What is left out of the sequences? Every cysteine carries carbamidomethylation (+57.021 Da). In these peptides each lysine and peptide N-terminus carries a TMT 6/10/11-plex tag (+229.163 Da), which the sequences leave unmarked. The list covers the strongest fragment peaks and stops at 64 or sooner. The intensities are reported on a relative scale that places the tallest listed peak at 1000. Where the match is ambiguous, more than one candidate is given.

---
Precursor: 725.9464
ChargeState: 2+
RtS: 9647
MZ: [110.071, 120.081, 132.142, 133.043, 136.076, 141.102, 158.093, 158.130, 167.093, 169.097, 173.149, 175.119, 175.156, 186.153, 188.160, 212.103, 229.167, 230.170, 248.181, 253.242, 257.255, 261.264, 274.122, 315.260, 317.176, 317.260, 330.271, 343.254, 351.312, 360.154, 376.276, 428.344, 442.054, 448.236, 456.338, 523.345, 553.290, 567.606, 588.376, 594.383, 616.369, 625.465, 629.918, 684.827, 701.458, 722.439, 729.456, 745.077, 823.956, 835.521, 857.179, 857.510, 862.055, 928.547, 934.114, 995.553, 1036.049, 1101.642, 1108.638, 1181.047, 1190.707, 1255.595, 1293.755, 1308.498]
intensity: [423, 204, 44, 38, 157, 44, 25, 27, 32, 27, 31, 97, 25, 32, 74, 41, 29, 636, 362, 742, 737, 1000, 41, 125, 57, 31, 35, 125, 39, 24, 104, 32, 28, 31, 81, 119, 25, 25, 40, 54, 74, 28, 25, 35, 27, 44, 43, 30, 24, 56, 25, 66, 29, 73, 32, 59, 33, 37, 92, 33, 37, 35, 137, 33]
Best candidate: IICLQAFK (0.99)
Formula: C62[13C]8H117N13[15N]2O15S
Calculated monoisotopic mass: 1449.8783 Da
Precursor mass error: -0.1 ppm
Intensity explained: 30%
Bond coverage: 7 of 7
Source protein: NAD(P)H oxidase (H2O2-forming) (MGAL_10B003361, A0A8B6EV54)
Organism: Mytilus galloprovincialis
Neutral mass: 1449.878 Da
Fragment ions: y1 = 376.276; y2 = 523.345; y3 = 594.383; y4 = 722.439; y5 = 835.521; y6 = 995.553; y7 = 1108.638; b1 = 343.254; b2 = 456.338; b3 = 616.369; b4 = 729.456; b5 = 857.510; b6 = 928.547; a1 = 315.260; a2 = 428.344; a3 = 588.376; a4 = 701.458; Imm-F = 120.081; Imm-C(cam) = 133.043; cleaved tag = 230.170

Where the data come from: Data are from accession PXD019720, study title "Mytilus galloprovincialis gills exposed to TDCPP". Source species: Mytilus galloprovincialis. Experimental condition: run type: fraction series; material: gills; mixed conditions: control, solvent control (acetone) and TDCPP 10 µg/L at 7 and 28 days; extract: high pH reversed-phase peptide fraction; fraction: fraction 8. The digest was prepared with trypsin. Analysis was carried out on LTQ Orbitrap Elite.